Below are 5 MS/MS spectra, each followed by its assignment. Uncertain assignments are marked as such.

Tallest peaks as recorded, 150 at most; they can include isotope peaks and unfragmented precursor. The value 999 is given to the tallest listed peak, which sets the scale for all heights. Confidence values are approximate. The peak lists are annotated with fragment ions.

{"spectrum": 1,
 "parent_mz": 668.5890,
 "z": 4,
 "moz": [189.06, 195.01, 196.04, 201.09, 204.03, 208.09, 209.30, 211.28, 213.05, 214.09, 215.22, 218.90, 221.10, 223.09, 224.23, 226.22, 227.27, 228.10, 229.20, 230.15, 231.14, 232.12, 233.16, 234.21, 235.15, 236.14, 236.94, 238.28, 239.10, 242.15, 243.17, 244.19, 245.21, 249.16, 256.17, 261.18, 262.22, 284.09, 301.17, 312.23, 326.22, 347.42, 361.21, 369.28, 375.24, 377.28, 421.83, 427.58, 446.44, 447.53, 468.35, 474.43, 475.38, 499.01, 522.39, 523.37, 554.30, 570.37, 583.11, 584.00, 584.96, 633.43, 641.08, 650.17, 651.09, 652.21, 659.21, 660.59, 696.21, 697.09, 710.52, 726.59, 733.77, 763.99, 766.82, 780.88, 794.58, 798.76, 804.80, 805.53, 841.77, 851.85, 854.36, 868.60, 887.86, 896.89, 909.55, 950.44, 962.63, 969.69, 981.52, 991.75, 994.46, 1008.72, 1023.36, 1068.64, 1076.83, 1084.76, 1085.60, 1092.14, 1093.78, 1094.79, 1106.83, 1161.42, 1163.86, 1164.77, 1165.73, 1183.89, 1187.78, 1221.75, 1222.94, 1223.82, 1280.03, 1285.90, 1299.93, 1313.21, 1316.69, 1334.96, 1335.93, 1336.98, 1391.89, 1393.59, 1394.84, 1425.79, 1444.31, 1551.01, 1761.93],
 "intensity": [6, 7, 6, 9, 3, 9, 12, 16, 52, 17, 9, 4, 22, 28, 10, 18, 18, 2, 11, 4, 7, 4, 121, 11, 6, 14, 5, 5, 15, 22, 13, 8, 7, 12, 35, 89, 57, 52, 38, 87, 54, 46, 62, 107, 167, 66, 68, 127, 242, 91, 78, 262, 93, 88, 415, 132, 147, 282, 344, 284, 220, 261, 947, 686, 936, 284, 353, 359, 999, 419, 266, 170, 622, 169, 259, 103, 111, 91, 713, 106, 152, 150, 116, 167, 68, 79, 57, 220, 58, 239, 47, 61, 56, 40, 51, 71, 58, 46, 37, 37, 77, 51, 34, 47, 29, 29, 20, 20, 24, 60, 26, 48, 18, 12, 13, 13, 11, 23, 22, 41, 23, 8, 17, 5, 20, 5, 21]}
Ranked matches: no peptide assigned
Observed mass: 2670.327 Da

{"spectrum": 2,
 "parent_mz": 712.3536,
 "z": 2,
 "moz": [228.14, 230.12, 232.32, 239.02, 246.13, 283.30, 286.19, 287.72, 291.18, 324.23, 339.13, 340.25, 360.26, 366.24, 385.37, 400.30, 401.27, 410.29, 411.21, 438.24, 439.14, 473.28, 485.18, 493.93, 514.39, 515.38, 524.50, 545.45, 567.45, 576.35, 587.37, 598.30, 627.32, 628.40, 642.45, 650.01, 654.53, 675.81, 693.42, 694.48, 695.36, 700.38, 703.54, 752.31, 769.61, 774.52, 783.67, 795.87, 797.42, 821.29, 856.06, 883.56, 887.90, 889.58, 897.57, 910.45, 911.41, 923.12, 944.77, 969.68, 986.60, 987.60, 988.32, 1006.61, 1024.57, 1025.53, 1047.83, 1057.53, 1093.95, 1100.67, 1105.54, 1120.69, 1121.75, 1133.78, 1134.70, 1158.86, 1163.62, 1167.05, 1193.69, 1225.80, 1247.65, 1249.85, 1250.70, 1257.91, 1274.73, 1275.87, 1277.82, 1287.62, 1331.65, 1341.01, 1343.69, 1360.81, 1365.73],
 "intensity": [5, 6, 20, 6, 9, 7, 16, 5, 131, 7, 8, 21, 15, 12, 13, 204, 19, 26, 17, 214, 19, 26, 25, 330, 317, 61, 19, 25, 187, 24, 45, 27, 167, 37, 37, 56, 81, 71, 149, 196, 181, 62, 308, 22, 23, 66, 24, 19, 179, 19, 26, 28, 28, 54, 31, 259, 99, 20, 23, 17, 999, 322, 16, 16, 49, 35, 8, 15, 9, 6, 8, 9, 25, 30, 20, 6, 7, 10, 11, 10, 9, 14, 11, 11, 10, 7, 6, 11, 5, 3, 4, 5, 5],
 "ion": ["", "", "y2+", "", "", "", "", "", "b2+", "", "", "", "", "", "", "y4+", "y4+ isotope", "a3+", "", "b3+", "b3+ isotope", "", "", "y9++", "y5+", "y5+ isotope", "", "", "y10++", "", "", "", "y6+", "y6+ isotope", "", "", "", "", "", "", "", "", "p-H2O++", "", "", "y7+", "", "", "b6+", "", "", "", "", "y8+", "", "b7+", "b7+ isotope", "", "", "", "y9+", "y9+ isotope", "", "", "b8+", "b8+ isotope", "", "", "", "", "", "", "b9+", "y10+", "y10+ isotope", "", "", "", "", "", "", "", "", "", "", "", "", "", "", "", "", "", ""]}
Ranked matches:
#1 [Formyl]-VYFPDFINPAGR	0.80
#2 [Formyl]-VYFPDFLNPAGR	0.10
The sequence fits with Ile and with Leu.
Observed mass: 1422.693 Da

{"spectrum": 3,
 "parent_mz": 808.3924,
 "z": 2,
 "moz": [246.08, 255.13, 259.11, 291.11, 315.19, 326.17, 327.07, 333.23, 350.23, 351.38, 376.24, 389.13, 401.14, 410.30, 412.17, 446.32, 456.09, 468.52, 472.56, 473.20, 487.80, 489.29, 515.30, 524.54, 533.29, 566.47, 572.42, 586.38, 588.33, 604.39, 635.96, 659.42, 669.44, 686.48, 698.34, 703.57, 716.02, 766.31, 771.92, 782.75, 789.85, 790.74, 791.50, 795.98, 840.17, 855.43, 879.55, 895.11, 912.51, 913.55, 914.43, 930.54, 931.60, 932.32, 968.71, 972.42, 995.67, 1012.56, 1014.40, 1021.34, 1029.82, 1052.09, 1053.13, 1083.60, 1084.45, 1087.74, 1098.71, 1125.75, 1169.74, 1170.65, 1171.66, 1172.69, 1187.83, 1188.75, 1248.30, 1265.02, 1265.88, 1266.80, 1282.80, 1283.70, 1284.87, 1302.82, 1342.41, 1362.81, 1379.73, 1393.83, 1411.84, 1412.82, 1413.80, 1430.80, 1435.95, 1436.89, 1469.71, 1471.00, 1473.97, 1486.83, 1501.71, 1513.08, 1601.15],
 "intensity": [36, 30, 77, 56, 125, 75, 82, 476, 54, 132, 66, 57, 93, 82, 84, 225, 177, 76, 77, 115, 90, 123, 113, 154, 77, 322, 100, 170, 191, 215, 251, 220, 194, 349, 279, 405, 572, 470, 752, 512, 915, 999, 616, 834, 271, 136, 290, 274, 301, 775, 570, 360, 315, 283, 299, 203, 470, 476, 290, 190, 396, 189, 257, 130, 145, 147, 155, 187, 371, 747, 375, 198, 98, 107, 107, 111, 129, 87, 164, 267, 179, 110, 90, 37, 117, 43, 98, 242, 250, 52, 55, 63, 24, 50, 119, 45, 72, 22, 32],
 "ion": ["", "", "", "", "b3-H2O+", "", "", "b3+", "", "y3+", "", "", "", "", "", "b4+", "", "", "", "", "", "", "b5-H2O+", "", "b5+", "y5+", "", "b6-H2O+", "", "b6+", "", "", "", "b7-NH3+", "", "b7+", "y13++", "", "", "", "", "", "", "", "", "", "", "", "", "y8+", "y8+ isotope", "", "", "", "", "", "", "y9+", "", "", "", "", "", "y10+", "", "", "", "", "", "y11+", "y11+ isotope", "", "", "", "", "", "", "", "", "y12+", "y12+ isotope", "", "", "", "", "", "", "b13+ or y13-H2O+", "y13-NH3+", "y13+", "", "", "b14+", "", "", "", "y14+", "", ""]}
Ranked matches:
#1 NAFLSAVN[Ammonia-loss]SYSQFGK	0.60
Observed mass: 1614.770 Da

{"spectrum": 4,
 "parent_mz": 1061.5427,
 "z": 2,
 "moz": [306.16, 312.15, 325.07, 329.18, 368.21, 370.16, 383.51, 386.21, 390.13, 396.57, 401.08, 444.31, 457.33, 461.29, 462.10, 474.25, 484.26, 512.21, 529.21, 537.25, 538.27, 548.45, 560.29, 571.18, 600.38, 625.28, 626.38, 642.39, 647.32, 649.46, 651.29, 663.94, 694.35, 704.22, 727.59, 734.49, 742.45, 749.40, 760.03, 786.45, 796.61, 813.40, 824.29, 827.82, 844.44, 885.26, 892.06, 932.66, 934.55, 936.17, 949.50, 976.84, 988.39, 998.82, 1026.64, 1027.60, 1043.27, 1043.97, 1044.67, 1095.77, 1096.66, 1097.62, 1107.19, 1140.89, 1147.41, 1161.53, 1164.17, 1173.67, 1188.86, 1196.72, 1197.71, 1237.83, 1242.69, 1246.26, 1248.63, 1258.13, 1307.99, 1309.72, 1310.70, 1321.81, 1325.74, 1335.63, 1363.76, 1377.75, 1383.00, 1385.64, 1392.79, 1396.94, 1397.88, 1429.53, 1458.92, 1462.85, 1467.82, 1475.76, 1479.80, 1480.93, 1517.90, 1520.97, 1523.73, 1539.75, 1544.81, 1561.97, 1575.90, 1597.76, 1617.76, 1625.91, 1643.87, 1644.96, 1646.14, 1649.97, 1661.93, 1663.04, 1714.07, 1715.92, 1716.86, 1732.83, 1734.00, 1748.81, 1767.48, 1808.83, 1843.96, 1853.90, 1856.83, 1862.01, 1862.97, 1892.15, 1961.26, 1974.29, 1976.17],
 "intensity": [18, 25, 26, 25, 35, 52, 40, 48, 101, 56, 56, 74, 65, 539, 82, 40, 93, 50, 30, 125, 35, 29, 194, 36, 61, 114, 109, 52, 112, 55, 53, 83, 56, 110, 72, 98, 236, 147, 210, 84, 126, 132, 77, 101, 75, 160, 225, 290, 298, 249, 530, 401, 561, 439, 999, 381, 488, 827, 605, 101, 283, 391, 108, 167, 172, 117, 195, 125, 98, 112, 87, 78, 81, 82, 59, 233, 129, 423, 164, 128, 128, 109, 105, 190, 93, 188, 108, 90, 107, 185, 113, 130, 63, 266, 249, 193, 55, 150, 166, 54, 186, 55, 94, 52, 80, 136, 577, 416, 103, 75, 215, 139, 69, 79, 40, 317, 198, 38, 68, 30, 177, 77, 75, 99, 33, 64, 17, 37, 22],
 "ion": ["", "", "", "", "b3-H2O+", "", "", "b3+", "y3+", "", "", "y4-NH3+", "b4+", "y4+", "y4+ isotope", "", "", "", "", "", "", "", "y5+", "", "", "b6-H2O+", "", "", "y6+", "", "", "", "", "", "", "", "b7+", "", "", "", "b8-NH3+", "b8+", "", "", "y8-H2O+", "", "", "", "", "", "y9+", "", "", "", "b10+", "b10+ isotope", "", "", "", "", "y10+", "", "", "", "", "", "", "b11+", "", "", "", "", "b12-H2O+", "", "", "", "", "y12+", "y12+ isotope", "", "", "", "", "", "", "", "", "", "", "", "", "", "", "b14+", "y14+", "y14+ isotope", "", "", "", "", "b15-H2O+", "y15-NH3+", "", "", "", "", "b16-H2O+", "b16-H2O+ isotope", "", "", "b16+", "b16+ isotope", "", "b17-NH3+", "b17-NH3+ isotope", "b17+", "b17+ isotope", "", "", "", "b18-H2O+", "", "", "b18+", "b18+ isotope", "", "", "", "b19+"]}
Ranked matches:
#1 [Carbamidomethyl]-SQIASVVANVFSNTSVAENK	0.70
Observed mass: 2121.071 Da

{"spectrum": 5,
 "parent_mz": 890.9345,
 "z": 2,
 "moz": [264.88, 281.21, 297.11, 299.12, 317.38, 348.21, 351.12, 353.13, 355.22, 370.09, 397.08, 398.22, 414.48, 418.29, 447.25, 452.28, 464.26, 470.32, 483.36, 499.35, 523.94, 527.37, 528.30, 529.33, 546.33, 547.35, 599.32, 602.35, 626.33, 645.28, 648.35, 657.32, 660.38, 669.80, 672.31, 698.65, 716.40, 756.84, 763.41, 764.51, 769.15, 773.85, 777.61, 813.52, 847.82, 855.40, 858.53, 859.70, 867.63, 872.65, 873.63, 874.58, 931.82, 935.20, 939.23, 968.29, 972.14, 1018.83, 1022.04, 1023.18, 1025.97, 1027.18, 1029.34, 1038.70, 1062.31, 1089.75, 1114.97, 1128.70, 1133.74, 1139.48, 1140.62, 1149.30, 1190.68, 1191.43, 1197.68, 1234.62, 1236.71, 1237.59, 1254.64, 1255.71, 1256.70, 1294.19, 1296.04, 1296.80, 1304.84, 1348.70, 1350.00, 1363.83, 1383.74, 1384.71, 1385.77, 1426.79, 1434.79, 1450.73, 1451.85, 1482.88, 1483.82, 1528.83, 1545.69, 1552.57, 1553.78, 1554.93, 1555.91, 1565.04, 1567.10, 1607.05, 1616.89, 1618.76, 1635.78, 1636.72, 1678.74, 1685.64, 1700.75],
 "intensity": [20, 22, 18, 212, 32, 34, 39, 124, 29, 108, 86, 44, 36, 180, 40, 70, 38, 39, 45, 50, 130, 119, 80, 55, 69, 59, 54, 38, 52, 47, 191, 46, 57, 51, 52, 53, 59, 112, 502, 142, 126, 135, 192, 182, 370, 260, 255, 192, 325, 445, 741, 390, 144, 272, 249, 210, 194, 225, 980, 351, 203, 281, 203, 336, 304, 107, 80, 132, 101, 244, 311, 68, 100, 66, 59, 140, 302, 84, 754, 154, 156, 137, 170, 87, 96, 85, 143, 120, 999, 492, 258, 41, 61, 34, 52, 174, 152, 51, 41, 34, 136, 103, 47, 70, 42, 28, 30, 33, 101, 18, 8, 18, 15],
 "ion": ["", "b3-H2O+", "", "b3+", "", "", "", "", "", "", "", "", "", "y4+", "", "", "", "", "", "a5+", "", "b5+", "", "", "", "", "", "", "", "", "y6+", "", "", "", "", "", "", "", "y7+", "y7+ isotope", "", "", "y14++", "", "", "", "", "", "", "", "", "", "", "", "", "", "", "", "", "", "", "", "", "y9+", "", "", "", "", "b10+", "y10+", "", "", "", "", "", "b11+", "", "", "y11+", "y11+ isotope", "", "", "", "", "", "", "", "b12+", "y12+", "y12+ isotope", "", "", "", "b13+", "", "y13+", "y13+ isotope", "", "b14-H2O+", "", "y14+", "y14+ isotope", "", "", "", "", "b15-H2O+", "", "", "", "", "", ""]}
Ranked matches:
#1 LNAVES[Formyl]TFQDTESIAK	0.85
Formula: C76H121N19O30
Observed mass: 1779.854 Da
Order not shown by the fragments: L1-N2, F8-Q9, I14-K16

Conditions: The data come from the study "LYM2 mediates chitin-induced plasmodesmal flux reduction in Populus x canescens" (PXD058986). Sample origin: Populus tremula x Populus alba. Proteins were subjected to digestion with trypsin. The mass spectrometer used for acquisition was LTQ Orbitrap Velos. MS2 resolution: low (0.5 m/z tolerance).